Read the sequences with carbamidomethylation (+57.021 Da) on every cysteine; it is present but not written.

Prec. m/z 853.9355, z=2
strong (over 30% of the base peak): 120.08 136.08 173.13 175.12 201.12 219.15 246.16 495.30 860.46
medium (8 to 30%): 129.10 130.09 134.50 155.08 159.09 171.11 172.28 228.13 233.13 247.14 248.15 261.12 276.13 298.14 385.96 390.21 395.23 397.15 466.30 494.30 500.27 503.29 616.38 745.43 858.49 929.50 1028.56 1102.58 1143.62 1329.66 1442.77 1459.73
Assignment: TVLGSM[Oxidation]ELDEILSQR (99%)
PTMs: oxidation on M6
Calculated mass: 1705.8557 Da
Matched intensity: 33%
From protein: Protein QmcA (PMI2170, B4F1N8)
Protein positions: 118-132
Precursor neutral mass: 1705.856 Da
Order taken from the database: T1-V2, L3-M6, E7-L8, S13-Q14
Peaks accounted for: 173.13 is a2 | 175.12 is y1 | 201.12 is b2 | 390.21 is y3 | 503.29 is y4 | 616.38 is y5 | 745.43 is y6 | 860.46 is y7 | 1102.58 is y9 | 1329.66 is y12-CH4SO

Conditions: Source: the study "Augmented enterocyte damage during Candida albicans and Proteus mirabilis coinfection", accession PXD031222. The study's record names Candida albicans and Proteus mirabilis HI4320. Sample details: strain: HI4320; medium: KBM cell culture medium; treatment: none (unconditioned medium); time: 5 h. The peptides come from proteins digested with trypsin. Data were collected on Q Exactive HF.